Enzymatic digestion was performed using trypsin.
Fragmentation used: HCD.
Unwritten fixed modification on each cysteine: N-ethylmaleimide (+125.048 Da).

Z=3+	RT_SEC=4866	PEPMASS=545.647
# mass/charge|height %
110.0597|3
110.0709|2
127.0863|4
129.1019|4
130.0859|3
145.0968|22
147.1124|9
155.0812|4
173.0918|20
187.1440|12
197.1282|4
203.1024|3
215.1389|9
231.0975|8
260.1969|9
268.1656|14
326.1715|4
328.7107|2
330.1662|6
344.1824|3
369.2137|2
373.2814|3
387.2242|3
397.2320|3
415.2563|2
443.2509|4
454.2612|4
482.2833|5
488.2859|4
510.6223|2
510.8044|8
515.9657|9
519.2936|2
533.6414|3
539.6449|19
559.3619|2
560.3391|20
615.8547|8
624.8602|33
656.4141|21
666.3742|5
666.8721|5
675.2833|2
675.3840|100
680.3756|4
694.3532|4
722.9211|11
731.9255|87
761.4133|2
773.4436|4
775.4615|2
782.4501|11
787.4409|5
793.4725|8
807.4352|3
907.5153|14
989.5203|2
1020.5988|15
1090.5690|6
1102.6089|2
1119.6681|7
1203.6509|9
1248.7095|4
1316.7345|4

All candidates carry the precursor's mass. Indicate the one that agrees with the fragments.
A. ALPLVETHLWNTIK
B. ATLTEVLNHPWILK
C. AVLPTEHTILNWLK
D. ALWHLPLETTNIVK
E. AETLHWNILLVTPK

Result: B, ATLTEVLNHPWILK.

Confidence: 99%
Peak labels: 110.0709 Imm-H, 129.1019 y1-H2O, 130.0859 y1-NH3, 145.0968 a2, 147.1124 y1, 155.0812 b2-H2O, 173.0918 b2, 187.1440 y3^2, 197.1282 internal TL-H2O, 203.1024 internal TE-CO, 215.1389 internal TL, 231.0975 internal TE, 260.1969 y2, 268.1656 b3-H2O, 326.1715 internal LTE-H2O, 328.7107 y5^2, 330.1662 internal TEV, 344.1824 internal LTE, 369.2137 b4-H2O, 373.2814 y3, 387.2242 b4, 443.2509 internal LTEV, 454.2612 y7^2, 488.2859 y12^3, 510.8044 y8^2, 539.6449 precursor-H2O^3, 559.3619 y4, 560.3391 y9^2, 615.8547 y10-H2O^2, 624.8602 y10^2, 656.4141 y5, 666.3742 y11-H2O^2, 666.8721 y11-NH3^2, 675.3840 y11^2, 722.9211 y12-H2O^2, 731.9255 y12^2, 773.4436 y13-H2O^2, 782.4501 y13^2, 793.4725 y6, 907.5153 y7, 1020.5988 y8, 1119.6681 y9, 1248.7095 y10